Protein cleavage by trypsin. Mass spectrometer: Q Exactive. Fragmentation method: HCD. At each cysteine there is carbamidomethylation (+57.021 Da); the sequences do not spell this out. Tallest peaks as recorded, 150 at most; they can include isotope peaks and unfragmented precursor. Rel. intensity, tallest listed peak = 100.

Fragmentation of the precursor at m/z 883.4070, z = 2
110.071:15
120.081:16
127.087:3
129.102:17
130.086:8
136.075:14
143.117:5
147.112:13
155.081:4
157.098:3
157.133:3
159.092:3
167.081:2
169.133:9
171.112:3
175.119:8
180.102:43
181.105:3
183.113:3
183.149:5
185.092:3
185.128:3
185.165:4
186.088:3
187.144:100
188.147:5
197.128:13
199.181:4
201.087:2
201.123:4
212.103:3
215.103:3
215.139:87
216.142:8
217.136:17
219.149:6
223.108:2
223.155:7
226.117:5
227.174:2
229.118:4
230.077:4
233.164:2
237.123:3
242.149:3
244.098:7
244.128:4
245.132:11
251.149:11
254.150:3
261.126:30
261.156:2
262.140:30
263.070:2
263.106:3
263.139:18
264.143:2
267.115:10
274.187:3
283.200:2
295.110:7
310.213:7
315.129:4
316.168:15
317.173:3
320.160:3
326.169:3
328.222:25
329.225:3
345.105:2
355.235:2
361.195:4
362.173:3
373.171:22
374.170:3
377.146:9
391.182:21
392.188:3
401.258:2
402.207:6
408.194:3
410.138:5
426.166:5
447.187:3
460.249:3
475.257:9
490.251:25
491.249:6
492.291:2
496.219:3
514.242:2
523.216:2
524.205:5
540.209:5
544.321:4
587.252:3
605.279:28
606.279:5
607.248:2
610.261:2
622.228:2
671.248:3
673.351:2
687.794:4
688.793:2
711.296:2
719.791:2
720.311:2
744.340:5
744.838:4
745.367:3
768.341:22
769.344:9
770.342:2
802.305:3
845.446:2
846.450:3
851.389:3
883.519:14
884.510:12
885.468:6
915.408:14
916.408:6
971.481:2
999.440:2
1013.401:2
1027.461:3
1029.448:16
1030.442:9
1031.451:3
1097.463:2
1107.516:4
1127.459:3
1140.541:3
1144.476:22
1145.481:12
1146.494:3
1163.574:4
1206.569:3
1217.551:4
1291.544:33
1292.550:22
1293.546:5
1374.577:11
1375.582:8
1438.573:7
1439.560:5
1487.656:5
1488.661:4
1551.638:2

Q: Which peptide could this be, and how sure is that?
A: TLLM(+15.99)FDNFYDVEDK
Conf.: 99%

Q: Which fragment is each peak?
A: immonium F 120.081; y(1)-H2O 129.102; y(1)-NH3 130.086; immonium Y 136.075; y(1) 147.112; a(2) 187.144; a(2) M+1 188.147; b(2)-H2O 197.128; internal LL-CO 199.181; internal VE-CO 201.123; internal DV 215.103; b(2) 215.139; b(2) M+1 216.142; internal LL 227.174; internal VE 229.118; internal DN 230.077; y(2)-H2O 244.128; internal LM(+15.99) 261.126; y(2) 262.140; internal M(+15.99)F-CO 267.115; internal M(+15.99)F 295.110; b(3)-H2O 310.213; b(3) 328.222; b(3) M+1 329.225; y(3)-H2O 373.171; internal FDN 377.146; y(3) 391.182; y(3) M+1 392.188; internal LM(+15.99)F 408.194; internal M(+15.99)FD 410.138; internal FYD 426.166; b(4) 475.257; y(4) 490.251; internal DNFY 540.209; y(5) 605.279; y(5) M+1 606.279; b(6)-CH4SO 673.351; y(11)-CH4SO 2+ 687.794; y(11) 2+ 719.791; y(6) 768.341; y(6) M+1 769.344; y(6) M+2 770.342; b(7) 851.389; y(7) 915.408; y(7) M+1 916.408; y(8) 1029.448; y(9)-NH3 1127.459; y(9) 1144.476; y(9) M+1 1145.481; y(9) M+2 1146.494; y(10) 1291.544; y(10) M+1 1292.550; y(10) M+2 1293.546; y(11)-CH4SO 1374.577; y(11)-CH4SO M+1 1375.582; y(11) 1438.573; y(12)-CH4SO 1487.656; y(12)-CH4SO M+1 1488.661